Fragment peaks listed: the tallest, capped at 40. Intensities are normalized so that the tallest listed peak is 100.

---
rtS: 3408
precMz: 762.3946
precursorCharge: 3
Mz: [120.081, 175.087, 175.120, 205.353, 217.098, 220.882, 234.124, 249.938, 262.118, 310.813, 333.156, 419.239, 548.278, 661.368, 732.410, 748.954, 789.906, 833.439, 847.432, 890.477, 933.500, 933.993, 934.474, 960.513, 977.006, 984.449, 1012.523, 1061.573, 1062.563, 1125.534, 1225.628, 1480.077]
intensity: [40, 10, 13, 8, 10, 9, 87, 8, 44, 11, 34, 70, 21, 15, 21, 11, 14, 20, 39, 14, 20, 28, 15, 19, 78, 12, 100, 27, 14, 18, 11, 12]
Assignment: unknown
Observed mass: 2284.162 Da

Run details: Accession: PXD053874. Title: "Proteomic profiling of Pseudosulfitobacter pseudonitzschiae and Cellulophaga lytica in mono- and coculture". Species in the dataset: Cellulophaga lytica and Pseudosulfitobacter pseudonitzschiae. For digestion, trypsin was used. The spectra come from Orbitrap Exploris 480, and fragmentation was by HCD.